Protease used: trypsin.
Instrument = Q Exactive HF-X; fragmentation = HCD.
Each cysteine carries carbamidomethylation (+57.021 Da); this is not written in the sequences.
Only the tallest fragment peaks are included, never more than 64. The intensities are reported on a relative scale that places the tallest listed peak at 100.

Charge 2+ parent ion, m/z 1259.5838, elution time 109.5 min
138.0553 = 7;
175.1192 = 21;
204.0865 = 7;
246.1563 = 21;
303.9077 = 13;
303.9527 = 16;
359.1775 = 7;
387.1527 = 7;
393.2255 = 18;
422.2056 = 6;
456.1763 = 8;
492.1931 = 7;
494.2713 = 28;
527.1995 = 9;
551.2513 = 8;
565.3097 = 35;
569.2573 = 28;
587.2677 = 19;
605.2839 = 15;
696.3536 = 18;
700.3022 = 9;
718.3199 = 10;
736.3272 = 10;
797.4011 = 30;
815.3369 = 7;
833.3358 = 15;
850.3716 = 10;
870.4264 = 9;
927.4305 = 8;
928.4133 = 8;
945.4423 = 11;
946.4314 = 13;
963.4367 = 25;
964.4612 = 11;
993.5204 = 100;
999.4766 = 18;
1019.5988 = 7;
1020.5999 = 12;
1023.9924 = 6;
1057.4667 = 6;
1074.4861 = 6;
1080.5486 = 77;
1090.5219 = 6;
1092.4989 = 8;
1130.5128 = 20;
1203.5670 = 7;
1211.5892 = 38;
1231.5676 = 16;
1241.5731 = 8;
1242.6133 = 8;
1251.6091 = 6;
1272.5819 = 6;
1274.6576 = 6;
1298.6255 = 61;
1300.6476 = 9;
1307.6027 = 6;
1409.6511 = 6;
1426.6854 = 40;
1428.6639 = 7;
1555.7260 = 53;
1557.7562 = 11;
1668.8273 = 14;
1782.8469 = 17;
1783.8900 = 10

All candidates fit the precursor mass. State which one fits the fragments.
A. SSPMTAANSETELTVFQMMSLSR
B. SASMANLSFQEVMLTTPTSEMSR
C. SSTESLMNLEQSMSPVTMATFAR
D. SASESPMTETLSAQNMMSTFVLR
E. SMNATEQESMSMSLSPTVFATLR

Option C. How many b and y ions does each candidate match? 2 for A, 1 for B, 22 for C, 1 for D and 1 for E.

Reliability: 99%
Explained peaks:
993.5204: y9
1080.5486: y10
1298.6255: y12
1555.7260: y14
1426.6854: y13
1211.5892: y11
565.3097: y5
797.4011: y7
494.2713: y4
963.4367: b9
175.1192: y1
246.1563: y2
587.2677: b6-H2O
393.2255: y3
696.3536: y6
1782.8469: y16
605.2839: b6
833.3358: b8-NH3
1668.8273: y15
946.4314: b9-NH3
945.4423: b9-H2O
718.3199: b7-H2O
736.3272: b7
850.3716: b8
1092.4989: b10
387.1527: b4-H2O
492.1931: b5
359.1775: int LMN
1409.6511: y13-NH3
1074.4861: b10-H2O
1307.6027: b12